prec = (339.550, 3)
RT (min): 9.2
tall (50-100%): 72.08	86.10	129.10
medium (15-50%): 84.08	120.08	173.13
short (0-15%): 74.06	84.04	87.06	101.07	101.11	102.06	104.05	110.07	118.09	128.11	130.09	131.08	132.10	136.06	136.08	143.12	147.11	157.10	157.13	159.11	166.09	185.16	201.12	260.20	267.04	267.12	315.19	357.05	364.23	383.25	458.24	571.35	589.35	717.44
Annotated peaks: V immonium at 72.08; y1^2 at 74.06; K-17 immonium at 84.08; L/I immonium at 86.10; K immonium at 101.11; y1-18 at 129.10; y1-17 at 130.09; y1 at 147.11; a2 at 173.13; b2 at 201.12
First choice: TVKDLLTVK (confidence 0.60) / something unlisted (confidence 0.40)
Measured neutral mass: 1015.628 Da

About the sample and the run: Sample source (organism): Homo sapiens. Tissue pulverised and lysed; HLA class I complexes immunopurified with W6/32 antibody on Protein G; peptides eluted in 10% acetic acid; offline RP-HPLC into 11 pooled fractions; nano LC-MS/MS on Q Exactive, label-free. Experimental condition: material: kidney tumour tissue; clinical group: renal cell carcinoma; extract: HLA class I immunopeptides (W6/32 immunoprecipitation); fraction: 1. Take into account that no protease digestion was applied to these peptides. Instrument: Q Exactive HF.